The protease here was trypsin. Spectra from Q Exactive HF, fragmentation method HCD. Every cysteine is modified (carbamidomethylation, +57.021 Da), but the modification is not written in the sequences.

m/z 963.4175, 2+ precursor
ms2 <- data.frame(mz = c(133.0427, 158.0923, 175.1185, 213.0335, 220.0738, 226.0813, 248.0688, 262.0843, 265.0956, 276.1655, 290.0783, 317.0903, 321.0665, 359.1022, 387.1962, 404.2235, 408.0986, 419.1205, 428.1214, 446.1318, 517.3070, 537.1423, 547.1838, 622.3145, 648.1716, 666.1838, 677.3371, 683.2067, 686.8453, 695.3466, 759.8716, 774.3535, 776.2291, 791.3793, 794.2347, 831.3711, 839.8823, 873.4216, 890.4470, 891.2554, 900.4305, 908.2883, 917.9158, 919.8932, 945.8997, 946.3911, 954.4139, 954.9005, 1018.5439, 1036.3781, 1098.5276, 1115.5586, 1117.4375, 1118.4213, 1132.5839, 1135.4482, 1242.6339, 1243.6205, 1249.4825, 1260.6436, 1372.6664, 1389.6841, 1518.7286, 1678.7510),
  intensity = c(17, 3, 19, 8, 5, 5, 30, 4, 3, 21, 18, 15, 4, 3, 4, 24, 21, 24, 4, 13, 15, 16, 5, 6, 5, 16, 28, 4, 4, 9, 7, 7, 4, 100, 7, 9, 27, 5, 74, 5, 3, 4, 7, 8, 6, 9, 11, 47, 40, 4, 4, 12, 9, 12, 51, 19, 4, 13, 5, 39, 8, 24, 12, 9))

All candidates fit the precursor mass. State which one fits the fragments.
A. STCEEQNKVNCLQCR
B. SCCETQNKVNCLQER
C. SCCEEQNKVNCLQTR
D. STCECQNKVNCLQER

SCCEEQNKVNCLQTR, choice C. Number of matched b and y ions: 2 for A, 11 for B, 26 for C and 2 for D.

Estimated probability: 99%
Interpreted peaks: 791.3793 y6, 890.4470 y7, 1132.5839 y9, 954.9005 precursor-NH3^2+, 1018.5439 y8, 1260.6436 y10, 248.0688 b2, 677.3371 y5, 839.8823 y13^2+, 404.2235 y3, 1389.6841 y11, 419.1205 internal CEE, 276.1655 y2, 408.0986 b3, 1135.4482 b9, 175.1185 y1, 290.0783 internal CE, 133.0427 Imm-C(cam), 666.1838 b5, 537.1423 b4, 517.3070 y4, 1243.6205 y10-NH3, 1518.7286 y12, 1118.4213 b9-NH3, 1115.5586 y9-NH3, 954.4139 precursor-H2O^2+, 1678.7510 y13, 831.3711 y13-NH3^2+, 1117.4375 b9-H2O, 695.3466 y11^2+, 919.8932 y14^2+, 1372.6664 y11-NH3, 774.3535 y6-NH3, 759.8716 y12^2+, 794.2347 b6, 622.3145 y10-NH3^2+, 891.2554 b7-NH3, 648.1716 b5-H2O, 873.4216 y7-NH3, 220.0738 a2, 1249.4825 b10, 908.2883 b7, 262.0843 internal CE-CO, 776.2291 b6-H2O, 1242.6339 y10-H2O, 387.1962 y3-NH3, 321.0665 internal CC, 1036.3781 b8, 158.0923 y1-NH3